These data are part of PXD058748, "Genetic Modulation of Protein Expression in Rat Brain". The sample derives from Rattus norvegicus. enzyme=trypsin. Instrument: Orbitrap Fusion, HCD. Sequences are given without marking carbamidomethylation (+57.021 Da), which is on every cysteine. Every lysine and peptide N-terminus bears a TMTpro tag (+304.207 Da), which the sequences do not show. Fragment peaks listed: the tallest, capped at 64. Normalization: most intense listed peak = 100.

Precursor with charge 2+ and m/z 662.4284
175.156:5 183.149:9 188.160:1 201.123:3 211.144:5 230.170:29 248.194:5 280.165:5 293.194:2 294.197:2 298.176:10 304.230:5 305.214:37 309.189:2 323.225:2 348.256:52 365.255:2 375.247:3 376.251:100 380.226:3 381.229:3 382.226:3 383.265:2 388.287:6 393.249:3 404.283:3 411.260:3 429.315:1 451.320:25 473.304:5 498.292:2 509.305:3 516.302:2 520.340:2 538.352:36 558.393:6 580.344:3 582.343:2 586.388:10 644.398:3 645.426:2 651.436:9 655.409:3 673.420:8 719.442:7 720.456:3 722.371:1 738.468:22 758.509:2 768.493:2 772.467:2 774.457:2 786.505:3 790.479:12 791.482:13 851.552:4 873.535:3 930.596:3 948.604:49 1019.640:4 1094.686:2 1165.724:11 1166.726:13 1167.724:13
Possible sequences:
  APISLSK, probability 0.75
  APLSISK, probability 0.20
Fragment annotation for the leading candidate:
175.156 5 unknown
183.149 9 PI-CO internal
188.160 1 unknown
201.123 3 IS internal
211.144 5 PI internal
230.170 29 unknown
248.194 5 unknown
280.165 5 PIS-H2O internal
293.194 2 unknown
294.197 2 unknown
298.176 10 PIS internal
304.230 5 unknown
305.214 37 intact tag
309.189 2 unknown
323.225 2 unknown
348.256 52 a1
365.255 2 unknown
375.247 3 unknown
376.251 100 b1
380.226 3 unknown
381.229 3 unknown
382.226 3 unknown
383.265 2 unknown
388.287 6 unknown
393.249 3 unknown
404.283 3 unknown
411.260 3 PISL internal
429.315 1 unknown
451.320 25 y1
473.304 5 b2
498.292 2 PISLS internal
509.305 3 unknown
516.302 2 unknown
520.340 2 y2-H2O
538.352 36 y2
558.393 6 a3
580.344 3 unknown
582.343 2 unknown
586.388 10 b3
644.398 3 unknown
645.426 2 a4
651.436 9 y3
655.409 3 b4-H2O
673.420 8 b4
719.442 7 unknown
720.456 3 y4-H2O
722.371 1 unknown
738.468 22 y4
758.509 2 a5
768.493 2 b5-H2O
772.467 2 unknown
774.457 2 unknown
786.505 3 b5
790.479 12 unknown
791.482 13 unknown
851.552 4 y5
873.535 3 b6
930.596 3 y6-H2O
948.604 49 y6
1019.640 4 unknown
1094.686 2 unknown
1165.724 11 unknown
1166.726 13 unknown
1167.724 13 unknown